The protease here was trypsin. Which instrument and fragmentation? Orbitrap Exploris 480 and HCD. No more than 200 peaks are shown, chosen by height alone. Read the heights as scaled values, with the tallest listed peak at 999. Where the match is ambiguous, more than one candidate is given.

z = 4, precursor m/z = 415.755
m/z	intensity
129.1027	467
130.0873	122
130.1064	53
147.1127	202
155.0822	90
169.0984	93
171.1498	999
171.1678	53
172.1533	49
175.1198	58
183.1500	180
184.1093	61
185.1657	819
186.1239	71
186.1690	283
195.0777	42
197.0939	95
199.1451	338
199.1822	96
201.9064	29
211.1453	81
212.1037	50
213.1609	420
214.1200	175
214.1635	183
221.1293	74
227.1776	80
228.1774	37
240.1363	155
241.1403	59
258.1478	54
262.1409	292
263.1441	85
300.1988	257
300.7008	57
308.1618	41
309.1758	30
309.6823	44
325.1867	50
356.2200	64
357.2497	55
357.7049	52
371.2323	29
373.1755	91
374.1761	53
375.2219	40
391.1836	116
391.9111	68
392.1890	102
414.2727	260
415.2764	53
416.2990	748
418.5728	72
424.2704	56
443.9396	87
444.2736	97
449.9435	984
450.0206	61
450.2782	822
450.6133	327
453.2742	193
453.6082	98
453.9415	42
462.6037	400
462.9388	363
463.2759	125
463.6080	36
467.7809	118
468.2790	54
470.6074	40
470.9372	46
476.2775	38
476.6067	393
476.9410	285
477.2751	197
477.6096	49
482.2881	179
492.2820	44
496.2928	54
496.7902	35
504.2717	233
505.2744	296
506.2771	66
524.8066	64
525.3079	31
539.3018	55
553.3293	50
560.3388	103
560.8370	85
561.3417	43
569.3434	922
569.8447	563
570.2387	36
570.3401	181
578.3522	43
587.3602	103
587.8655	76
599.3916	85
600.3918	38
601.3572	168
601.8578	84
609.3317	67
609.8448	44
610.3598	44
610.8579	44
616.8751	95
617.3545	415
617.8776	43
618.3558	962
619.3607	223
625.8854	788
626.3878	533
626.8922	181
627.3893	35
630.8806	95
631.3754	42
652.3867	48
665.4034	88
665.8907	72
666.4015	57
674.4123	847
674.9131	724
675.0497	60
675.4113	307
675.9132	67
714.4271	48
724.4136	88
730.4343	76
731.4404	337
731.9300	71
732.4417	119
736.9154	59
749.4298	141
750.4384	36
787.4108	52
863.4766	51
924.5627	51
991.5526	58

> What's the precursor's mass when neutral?
(m/z − 1.00728) × 4 = 1658.991 Da.

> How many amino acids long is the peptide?
A total of 16 residues.

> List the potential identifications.
VVNPLGRPLDGKGPIK
Confidence: 99%
Lower-ranked matches: none close

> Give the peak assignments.
147.11  y1
357.25  y3
599.39  y6
300.20  y6^2
714.43  y7
357.70  y7^2
924.56  y9
569.34  y11^2
625.89  y12^2
674.41  y13^2
449.94  y13^3
731.44  y14^2
199.15  b2
652.39  b13^2
129.10  y1-18
130.09  y1-17
560.34  y11-18^2
616.88  y12-18^2
665.40  y13-18^2
665.89  y13-17^2
171.15  a2
155.08  internal GP
183.15  internal PL-28
184.11  internal NP-28
186.12  internal GK
211.15  internal PL
212.10  internal NP
214.12  internal VN
325.19  internal NPL
424.27  internal PLGR
130.11  y1-18+i
172.15  a2+i
300.70  y6^2+i
450.28  y13^3+i
450.61  y13^3+2i
560.84  y11-18^2+i
561.34  y11-18^2+2i
569.84  y11^2+i
600.39  y6+i
626.39  y12^2+i
626.89  y12^2+2i
627.39  y12^2+3i
674.91  y13^2+i
675.41  y13^2+2i
675.91  y13^2+3i

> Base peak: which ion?
The peak at m/z 171.1498 is the ion a2, which here means the first 2 residues (VV), charge 1+, minus CO.

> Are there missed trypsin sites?
Total missed: 1 (after K12).